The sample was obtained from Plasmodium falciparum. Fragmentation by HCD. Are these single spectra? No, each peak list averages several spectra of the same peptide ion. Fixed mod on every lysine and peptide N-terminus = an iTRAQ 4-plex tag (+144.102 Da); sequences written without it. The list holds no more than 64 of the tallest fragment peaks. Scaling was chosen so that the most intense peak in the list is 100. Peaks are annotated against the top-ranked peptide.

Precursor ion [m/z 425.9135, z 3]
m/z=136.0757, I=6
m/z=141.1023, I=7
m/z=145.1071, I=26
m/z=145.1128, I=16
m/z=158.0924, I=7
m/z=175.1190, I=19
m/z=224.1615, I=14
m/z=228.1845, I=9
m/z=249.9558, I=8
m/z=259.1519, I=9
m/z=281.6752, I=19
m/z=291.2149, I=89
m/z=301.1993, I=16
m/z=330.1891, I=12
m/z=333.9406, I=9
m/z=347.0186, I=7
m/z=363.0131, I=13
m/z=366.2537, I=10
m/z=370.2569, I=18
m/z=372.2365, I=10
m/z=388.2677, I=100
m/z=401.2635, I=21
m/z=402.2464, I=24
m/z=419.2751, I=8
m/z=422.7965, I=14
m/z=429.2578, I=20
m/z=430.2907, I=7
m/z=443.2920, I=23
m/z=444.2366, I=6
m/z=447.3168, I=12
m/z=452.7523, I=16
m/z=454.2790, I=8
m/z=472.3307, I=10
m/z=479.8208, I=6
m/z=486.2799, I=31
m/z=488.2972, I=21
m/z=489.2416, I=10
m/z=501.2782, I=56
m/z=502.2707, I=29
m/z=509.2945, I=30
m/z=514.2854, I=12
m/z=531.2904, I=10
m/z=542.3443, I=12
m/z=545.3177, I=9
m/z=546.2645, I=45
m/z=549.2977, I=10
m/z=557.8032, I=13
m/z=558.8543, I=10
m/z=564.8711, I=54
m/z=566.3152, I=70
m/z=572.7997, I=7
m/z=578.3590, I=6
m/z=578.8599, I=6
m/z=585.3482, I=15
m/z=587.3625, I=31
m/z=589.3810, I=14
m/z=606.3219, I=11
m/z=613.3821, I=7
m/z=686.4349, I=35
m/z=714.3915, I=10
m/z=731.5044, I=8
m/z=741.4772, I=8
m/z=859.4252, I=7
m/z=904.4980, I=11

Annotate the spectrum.
291.2149 is y1, 486.2799 is b3, 509.2945 is y7^2+, 145.1071 is whole tag, 281.6752 is y3^2+, 452.7523 is y6^2+, 585.3482 is b4, 224.1615 is y2^2+, 447.3168 is y2, 904.4980 is y6, 714.3915 is b5, 372.2365 is b2, 545.3177 is y3-NH3, 259.1519 is b1, 430.2907 is y2-NH3, 444.2366 is y6-NH3^2+

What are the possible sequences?
#1 NINVEDRK (near certain)